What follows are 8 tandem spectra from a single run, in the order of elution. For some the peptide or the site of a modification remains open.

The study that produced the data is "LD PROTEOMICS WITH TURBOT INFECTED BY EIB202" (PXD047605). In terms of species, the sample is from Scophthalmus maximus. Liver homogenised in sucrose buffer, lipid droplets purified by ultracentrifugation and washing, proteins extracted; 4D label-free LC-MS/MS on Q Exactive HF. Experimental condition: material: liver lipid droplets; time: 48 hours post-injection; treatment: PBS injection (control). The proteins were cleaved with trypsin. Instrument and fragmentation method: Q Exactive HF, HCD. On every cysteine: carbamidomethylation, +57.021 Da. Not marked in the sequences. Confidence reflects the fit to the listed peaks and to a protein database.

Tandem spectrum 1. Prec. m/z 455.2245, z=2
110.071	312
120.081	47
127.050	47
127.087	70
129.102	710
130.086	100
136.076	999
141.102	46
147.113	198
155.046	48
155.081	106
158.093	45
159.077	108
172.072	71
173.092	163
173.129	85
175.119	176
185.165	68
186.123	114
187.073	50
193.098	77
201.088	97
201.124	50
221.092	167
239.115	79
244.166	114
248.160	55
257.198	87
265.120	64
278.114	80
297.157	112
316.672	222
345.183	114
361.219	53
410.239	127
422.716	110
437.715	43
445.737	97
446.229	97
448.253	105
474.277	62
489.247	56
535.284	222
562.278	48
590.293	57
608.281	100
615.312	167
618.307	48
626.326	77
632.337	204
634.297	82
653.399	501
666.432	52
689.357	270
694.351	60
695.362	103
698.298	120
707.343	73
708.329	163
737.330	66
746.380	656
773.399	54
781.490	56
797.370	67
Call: YGGPSSVSR (prob. 99%)
Chemical formula: C38H60N12O14; Theoretical neutral mass: 908.4352 Da; Error: -0.8 ppm; Precursor neutral mass: 908.434 Da; Specificity: one end was not made by the enzyme; Order taken from the database: V7-S8
Peak assignments: 127.087 (int(GP-28)), 136.076 (imm. Y), 155.081 (int(GP)), 158.093 (y(1)-17), 175.119 (y(1)), 193.098 (a(2)), 221.092 (b(2)), 278.114 (b(3)), 316.672 (y(6)(2+)), 345.183 (y(7)(2+)), 361.219 (y(3)), 448.253 (y(4)), 535.284 (y(5)), 615.312 (y(6)-17), 632.337 (y(6)), 689.357 (y(7)), 746.380 (y(8))

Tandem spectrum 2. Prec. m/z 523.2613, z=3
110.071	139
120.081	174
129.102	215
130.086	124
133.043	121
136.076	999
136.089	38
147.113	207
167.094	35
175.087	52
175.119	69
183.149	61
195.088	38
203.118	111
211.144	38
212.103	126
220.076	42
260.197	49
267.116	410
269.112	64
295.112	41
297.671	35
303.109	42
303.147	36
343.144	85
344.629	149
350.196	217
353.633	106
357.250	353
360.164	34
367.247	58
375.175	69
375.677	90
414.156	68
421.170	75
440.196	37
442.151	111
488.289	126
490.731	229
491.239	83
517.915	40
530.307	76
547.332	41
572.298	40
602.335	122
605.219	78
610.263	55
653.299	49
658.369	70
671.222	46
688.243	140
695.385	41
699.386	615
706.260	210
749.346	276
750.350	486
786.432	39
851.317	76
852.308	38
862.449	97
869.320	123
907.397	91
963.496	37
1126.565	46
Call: RPIYQQTASYGHF (prob. 75%)
Precursor neutral mass: 1566.762 Da
Peak assignments: 110.071 (imm. H), 120.081 (imm. F), 136.076 (imm. Y), 175.119 (b(3)-18(2+)), 303.147 (y(2)), 360.164 (y(3)), 367.247 (b(3)), 530.307 (b(4)), 610.263 (y(5)), 658.369 (b(5)), 786.432 (b(6))

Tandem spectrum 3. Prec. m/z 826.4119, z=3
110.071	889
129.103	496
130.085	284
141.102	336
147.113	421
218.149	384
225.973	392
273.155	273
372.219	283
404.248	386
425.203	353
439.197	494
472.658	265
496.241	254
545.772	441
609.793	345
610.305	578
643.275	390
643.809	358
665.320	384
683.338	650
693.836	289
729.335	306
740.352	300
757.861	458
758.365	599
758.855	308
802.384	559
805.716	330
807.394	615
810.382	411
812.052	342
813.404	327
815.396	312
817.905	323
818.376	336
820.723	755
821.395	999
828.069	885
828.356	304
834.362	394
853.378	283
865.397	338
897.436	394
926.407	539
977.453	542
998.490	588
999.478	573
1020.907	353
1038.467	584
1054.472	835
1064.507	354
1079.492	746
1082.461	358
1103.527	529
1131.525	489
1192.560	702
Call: RNEENPHIVEFLPEDPSTPQK via the M+1 peak (prob. 75%)
Precursor neutral mass: 2476.214 Da (M+1 peak)
Peak assignments: 110.071 (imm. H), 129.103 (y(1)-18), 130.085 (y(1)-17), 147.113 (y(1)), 372.219 (y(3)), 439.197 (b(7)(2+)), 609.793 (b(10)(2+)), 643.275 (b(5)), 683.338 (b(11)(2+)), 998.490 (y(9)), 1103.527 (y(19)(2+))

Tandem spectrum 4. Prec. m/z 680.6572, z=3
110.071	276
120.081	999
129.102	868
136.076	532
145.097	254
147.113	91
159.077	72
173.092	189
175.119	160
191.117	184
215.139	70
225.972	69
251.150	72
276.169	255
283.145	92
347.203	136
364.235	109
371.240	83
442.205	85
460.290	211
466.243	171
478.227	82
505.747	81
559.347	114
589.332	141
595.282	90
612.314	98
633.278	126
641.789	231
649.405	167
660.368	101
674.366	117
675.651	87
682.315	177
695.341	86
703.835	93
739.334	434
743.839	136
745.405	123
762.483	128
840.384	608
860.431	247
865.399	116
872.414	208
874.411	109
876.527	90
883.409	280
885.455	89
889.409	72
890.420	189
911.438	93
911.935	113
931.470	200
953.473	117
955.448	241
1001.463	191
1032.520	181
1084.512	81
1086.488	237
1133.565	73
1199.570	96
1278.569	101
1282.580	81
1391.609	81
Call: GGFSFHPPQMLTGSEGYAR via the M+1 peak (prob. 99%)
Chemical formula: C91H131N25O27S; Theoretical neutral mass: 2037.9367 Da; Precursor neutral mass: 2038.950 Da (M+1 peak); Order taken from the database: G1-F3, S4-H6, P7-Q9, G16-A18
Peak assignments: 110.071 (imm. H), 120.081 (imm. F), 136.076 (imm. Y), 159.077 (int(TG)), 175.119 (y(1)), 215.139 (int(LT)), 466.243 (y(4)), 478.227 (b(9)(2+)), 595.282 (y(5)), 633.278 (b(6)), 682.315 (y(6)), 695.341 (y(13)-17(2+)), 703.835 (y(13)(2+)), 739.334 (y(7)), 840.384 (y(8)), 889.409 (y(16)(2+)), 953.473 (y(9)), 955.448 (b(9)), 1084.512 (y(10)), 1086.488 (b(10)), 1199.570 (b(11))

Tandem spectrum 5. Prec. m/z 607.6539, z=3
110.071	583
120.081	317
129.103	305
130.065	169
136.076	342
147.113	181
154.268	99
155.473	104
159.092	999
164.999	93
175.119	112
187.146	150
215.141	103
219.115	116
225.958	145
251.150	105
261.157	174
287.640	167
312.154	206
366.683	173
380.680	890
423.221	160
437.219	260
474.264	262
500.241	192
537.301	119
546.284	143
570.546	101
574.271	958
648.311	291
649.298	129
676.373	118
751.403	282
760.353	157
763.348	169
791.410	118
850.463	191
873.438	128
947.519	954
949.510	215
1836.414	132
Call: HLADHWLPVDVYIGGK via the M+1 peak (prob. 99%)
Chemical formula: C86H126N22O22; Theoretical neutral mass: 1818.9417 Da; Precursor neutral mass: 1819.940 Da (M+1 peak); Order taken from the database: H1-L2, A3-D4, D10-V11, Y12-I13
Peak assignments: 110.071 (imm. H), 129.103 (y(1)-18), 136.076 (imm. Y), 147.113 (y(1)), 159.092 (imm. W), 251.150 (b(2)), 261.157 (y(3)), 287.640 (b(5)(2+)), 312.154 (int(PVD)), 380.680 (b(6)(2+)), 437.219 (b(4)), 474.264 (y(9)(2+)), 537.301 (y(5)), 574.271 (b(5)), 751.403 (y(7)), 760.353 (b(6)), 850.463 (y(8)), 873.438 (b(7)), 947.519 (y(9))

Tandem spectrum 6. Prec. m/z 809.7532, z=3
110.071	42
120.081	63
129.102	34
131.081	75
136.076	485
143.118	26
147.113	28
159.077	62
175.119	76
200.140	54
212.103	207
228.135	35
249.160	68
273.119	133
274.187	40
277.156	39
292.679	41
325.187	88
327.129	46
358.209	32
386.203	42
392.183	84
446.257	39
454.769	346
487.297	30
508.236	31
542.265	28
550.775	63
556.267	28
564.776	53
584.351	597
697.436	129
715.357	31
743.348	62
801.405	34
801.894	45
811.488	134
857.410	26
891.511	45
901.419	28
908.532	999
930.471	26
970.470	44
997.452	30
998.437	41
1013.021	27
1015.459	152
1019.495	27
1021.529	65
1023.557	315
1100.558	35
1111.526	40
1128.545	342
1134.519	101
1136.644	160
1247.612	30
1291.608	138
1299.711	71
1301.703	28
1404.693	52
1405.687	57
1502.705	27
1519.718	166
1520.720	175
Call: SANLGFSHSNIYLDPNLPNVVR (prob. 99%)
Chemical formula: C108H167N31O33; Theoretical neutral mass: 2426.2343 Da; Error: +1.4 ppm; Precursor neutral mass: 2426.238 Da; Specificity: one end was not made by the enzyme; Order taken from the database: S1-A2, G5-S9, P15-N16, N19-V20
Peak assignments: 110.071 (imm. H), 120.081 (imm. F), 131.081 (a(2)), 136.076 (imm. Y), 159.077 (b(2)), 175.119 (y(1)), 200.140 (int(NL-28)), 212.103 (int(PN)), 228.135 (int(NL)), 249.160 (int(IY-28)), 273.119 (b(3)), 274.187 (y(2)), 277.156 (int(IY)), 292.679 (y(5)(2+)), 325.187 (int(PNL)), 327.129 (int(DPN)), 358.209 (a(4)), 386.203 (b(4)), 392.183 (int(YLD)), 446.257 (y(8)-17(2+)), 454.769 (y(8)(2+)), 487.297 (y(4)), 508.236 (b(10)(2+)), 556.267 (b(11)-17(2+)), 564.776 (b(11)(2+)), 584.351 (y(5)), 697.436 (y(6)), 891.511 (y(8)-17), 901.419 (b(9)), 908.532 (y(8)), 997.452 (b(10)-18), 998.437 (b(10)-17), 1013.021 (y(18)-17(2+)), 1015.459 (b(10)), 1019.495 (b(19)-17(2+)), 1021.529 (y(18)(2+)), 1023.557 (y(9)), 1111.526 (b(11)-17), 1128.545 (b(11)), 1136.644 (y(10)), 1291.608 (b(12)), 1299.711 (y(11)), 1404.693 (b(13)), 1405.687 (b(13) isotope), 1502.705 (b(14)-17), 1519.718 (b(14)), 1520.720 (b(14) isotope)

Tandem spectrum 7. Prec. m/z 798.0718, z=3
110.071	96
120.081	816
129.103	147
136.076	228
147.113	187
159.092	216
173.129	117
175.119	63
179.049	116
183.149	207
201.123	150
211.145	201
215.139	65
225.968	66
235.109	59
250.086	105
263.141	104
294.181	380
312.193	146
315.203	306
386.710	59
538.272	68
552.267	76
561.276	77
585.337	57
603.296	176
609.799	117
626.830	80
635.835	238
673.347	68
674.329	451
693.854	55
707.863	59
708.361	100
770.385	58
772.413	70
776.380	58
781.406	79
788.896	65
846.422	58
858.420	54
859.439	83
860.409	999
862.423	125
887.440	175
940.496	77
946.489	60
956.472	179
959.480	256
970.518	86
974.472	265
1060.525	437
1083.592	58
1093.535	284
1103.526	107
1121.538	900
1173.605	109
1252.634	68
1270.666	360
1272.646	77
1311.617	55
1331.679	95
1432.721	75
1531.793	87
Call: GRPQSFVDSFPLTVWACQPAK via the M+1 peak (prob. 99%)
Chemical formula: C109H163N29O30S; Theoretical neutral mass: 2390.1841 Da; Precursor neutral mass: 2391.194 Da (M+1 peak); Order taken from the database: G1-F6, C17-Q18, P19-A20
Peak assignments: 120.081 (imm. F), 129.103 (y(1)-18), 147.113 (y(1)), 159.092 (imm. W), 183.149 (int(PL-28)), 201.123 (y(2)-17), 211.145 (int(PL)), 215.139 (int(LT)), 235.109 (int(SF)), 294.181 (int(PLT-18)), 312.193 (int(PLT)), 315.203 (y(3)), 386.710 (b(7)(2+)), 552.267 (b(10)-18(2+)), 561.276 (b(10)(2+)), 603.296 (y(5)), 609.799 (b(11)(2+)), 626.830 (y(11)-18(2+)), 635.835 (y(11)(2+)), 673.347 (b(6)), 674.329 (y(6)), 707.863 (b(13)-18(2+)), 708.361 (b(13)-17(2+)), 772.413 (b(7)), 859.439 (b(15)(2+)), 860.409 (y(7)), 887.440 (b(8)), 959.480 (y(8)), 974.472 (b(9)), 1060.525 (y(9)), 1103.526 (b(10)-18), 1121.538 (b(10)), 1173.605 (y(10)), 1270.666 (y(11)), 1331.679 (b(12)), 1432.721 (b(13)), 1531.793 (b(14))

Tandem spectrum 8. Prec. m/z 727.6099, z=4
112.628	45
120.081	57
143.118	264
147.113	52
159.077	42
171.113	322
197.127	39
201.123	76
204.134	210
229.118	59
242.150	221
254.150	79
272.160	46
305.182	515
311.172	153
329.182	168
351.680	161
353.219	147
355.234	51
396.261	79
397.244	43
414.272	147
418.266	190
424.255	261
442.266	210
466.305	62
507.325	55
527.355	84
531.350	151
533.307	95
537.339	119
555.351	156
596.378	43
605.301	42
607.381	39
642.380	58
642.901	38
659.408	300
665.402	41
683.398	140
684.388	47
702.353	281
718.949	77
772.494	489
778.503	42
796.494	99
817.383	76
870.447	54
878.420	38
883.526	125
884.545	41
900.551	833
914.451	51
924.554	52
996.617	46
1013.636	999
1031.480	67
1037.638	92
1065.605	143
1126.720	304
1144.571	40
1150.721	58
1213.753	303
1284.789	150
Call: EVIDAISAAISSTSGCSLLDVDPGASTNR via the M+1 peak (prob. 90%)
Chemical formula: C119H200N34O48S; Theoretical neutral mass: 2905.3975 Da; Precursor neutral mass: 2906.410 Da (M+1 peak); Order taken from the database: E1-V2, I3-A9, I10-L18, D20-V21, G24-R29
Peak assignments: 201.123 (a(2)), 229.118 (b(2)), 351.680 (y(7)(2+)), 605.301 (y(6)), 702.353 (y(7)), 817.383 (y(8)), 870.447 (b(9)), 1031.480 (y(10)), 1144.571 (y(11))